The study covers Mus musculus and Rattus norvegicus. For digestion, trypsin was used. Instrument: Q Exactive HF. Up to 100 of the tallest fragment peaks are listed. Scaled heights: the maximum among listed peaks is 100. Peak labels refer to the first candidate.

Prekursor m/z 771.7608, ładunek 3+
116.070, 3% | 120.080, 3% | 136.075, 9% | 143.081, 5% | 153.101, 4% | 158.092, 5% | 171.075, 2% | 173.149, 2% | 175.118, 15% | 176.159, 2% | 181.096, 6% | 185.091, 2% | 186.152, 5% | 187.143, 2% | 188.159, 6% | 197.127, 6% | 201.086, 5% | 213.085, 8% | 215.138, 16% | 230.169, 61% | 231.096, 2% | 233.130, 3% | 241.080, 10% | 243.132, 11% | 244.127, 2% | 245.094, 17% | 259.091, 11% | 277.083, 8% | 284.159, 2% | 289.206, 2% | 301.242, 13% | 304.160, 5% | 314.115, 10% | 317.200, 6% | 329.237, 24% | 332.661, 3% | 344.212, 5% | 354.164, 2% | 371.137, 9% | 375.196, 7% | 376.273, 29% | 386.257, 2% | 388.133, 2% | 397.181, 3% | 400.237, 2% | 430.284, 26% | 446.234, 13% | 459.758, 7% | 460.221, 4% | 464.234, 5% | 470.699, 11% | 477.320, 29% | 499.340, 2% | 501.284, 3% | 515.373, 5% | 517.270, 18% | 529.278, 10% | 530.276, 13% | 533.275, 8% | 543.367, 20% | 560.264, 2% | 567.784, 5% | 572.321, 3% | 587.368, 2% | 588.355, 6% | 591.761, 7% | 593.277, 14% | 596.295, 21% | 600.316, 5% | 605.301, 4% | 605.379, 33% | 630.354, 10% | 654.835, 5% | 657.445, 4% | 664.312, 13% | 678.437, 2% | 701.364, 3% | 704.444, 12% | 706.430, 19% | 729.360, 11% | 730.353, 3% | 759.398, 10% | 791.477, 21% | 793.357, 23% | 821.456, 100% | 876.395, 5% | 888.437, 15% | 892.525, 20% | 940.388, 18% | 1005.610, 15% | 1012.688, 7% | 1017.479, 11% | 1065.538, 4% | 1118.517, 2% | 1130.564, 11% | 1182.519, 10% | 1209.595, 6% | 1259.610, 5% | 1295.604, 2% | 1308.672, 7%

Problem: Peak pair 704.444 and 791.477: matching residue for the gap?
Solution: The two peaks differ by 87.033; this matches serine (S), residue mass 87.032.

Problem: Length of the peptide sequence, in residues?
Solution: 17 amino acid residues.

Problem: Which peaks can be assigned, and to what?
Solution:
y1 376.273
y2 477.320
y3 605.379
y4 704.444
y5 791.477
y6 892.525
y7 1005.610
b1 329.237
b2 430.284
b3 543.367
b4 706.430
b5 821.456
b7 1065.538
b9 1209.595
b10 1308.672
y3-H2O 587.368
y3-NH3 588.355
y4-NH3^2+ 344.212
a1 301.242
a3 515.373
a4 678.437
internal DP-CO 185.091
internal TL-CO 187.143
internal TL-H2O 197.127
internal DP 213.085
internal TL 215.138
internal SGV 244.127
internal PM(+15.99) 245.094
immonium Y 136.075
intact tag 230.169

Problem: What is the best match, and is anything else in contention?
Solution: (+229.16)-VTLYDPM(+15.99)SGVLTSVQTK(+229.16) (99%)

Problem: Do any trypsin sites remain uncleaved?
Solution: None were missed.